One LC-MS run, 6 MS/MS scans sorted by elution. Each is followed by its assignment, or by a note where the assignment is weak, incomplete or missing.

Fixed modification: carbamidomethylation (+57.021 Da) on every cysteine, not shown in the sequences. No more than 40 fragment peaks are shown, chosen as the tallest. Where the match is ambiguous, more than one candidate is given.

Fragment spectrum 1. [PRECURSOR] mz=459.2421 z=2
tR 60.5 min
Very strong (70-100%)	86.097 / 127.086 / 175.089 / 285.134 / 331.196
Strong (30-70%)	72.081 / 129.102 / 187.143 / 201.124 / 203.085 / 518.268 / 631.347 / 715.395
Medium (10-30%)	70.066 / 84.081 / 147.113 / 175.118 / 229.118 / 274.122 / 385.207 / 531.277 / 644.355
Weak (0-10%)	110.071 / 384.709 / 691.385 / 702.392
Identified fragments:
| m/z | ion |
|---|---|
| 147.113 | y1 +K |
| 331.196 | y3 +PS |
| 531.277 | y5 +AE |
| 644.355 | y6 +L |
| 715.395 | y7 +A |
| 203.085 | b2 +AM |
| 274.122 | b3 +A |
| 129.102 | y1-H2O |
| 175.089 | a2 |
| 385.207 | internal ALAE |
| 70.066 | P immonium |
| 84.081 | K-NH3 immonium |
| 86.097 | L/I immonium |
Possible identities:
#1 AMALAEPSK (very strong)

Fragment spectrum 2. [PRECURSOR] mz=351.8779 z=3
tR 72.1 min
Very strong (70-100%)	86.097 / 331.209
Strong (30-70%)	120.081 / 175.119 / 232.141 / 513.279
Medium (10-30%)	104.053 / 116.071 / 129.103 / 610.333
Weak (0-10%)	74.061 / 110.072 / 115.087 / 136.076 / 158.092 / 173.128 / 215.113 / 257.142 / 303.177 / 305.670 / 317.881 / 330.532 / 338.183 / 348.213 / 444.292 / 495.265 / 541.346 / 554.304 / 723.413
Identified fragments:
| m/z | ion |
|---|---|
| 175.119 | y1 +R |
| 232.141 | y2 +G |
| 331.209 | y3 +V |
| 444.292 | y4 +L |
| 541.346 | y5 +P |
| 513.279 | b5 |
| 257.142 | b5 2+ |
| 610.333 | b6 +P |
| 305.670 | b6 2+ |
| 723.413 | b7 +L |
| 158.092 | y1-NH3 |
| 215.113 | y2-NH3 |
| 495.265 | b5-H2O |
| 86.097 | L/I immonium |
Possible identities:
#1 AGRIDPLVGR (very strong)

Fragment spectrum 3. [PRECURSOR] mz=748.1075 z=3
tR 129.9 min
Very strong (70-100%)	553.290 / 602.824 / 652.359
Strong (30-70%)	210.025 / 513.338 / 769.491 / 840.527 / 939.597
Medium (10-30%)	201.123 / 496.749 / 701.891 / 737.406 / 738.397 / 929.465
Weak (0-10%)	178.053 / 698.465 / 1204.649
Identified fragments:
| m/z | ion |
|---|---|
| 513.338 | y5 |
| 769.491 | y8 +AGK |
| 840.527 | y9 +A |
| 939.597 | y10 +V |
| 496.749 | b10 2+ |
| 553.290 | b11 2+ +L |
| 1204.649 | b12 +V |
| 602.824 | b12 2+ |
| 652.359 | b13 2+ +V |
| 701.891 | b14 2+ +V |
| 737.406 | b15 2+ +A |
| 201.123 | a2 |
Possible identities:
#1 DLAGHVGRADLVVVAAGKPGLVK (strong)

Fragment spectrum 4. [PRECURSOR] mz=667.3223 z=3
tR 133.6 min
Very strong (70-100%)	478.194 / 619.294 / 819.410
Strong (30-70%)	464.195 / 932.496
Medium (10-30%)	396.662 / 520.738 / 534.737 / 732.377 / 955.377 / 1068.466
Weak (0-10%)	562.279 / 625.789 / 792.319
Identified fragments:
| m/z | ion |
|---|---|
| 562.279 | y4 |
| 619.294 | y5 +G |
| 732.377 | y6 +L |
| 819.410 | y7 +S |
| 932.496 | y8 +I |
| 792.319 | b7 |
| 396.662 | b7 2+ |
| 955.377 | b8 +Y |
| 478.194 | b8 2+ |
| 1068.466 | b9 +I |
| 534.737 | b9 2+ |
| 625.789 | b11-H2O 2+ |
Possible identities:
#1 TMHNHGNYIISLGNLCR (strong)

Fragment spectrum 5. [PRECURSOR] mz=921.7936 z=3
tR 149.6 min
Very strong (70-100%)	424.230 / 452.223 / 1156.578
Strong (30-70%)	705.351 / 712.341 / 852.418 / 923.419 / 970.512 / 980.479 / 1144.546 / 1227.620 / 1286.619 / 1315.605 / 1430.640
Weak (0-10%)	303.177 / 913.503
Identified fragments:
| m/z | ion |
|---|---|
| 913.503 | y8 |
| 970.512 | y9 +G |
| 1227.620 | y11 +EQ |
| 1156.578 | y21 2+ |
| 452.223 | b5 |
| 1286.619 | b13 |
| 712.341 | b14 2+ +H |
| 424.230 | a5 |
Possible identities:
#1 AVSGHPVGAYFEAHIEQGPILEDQAK (weak)

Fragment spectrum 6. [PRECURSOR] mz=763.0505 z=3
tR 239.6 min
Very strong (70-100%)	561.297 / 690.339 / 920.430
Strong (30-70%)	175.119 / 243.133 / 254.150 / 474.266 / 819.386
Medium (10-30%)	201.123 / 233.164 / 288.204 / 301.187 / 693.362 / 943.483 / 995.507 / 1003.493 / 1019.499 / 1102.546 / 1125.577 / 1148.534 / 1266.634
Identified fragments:
| m/z | ion |
|---|---|
| 175.119 | y1 +R |
| 288.204 | y2 +I |
| 474.266 | b10 2+ |
Possible identities:
#1 TPAHIGISAVEHPGETEICIR (weak)
#2 TVPGITMGAGEGGNPSGDRPFIR via the M+1 peak (very weak)
Likely interfering peptide: GTLELNVHSSVEVTEESGELR [z=3] - y5 561.297, y6 690.339, y7 819.386, y8 920.430, y9 1019.499, b12 1266.634

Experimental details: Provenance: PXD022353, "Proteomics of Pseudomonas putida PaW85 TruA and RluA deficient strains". The origin of the sample is Pseudomonas putida KT2440. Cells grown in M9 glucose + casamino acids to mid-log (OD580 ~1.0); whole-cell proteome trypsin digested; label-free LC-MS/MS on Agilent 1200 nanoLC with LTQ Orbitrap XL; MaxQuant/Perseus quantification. Experimental condition: strain: PaW85 (KT2440 isogenic); material: whole cells; genotype: rluA deletion; medium: M9 glucose + casamino acids; time: mid-log phase. The protease here was trypsin. Acquisition instrument: LTQ Orbitrap XL.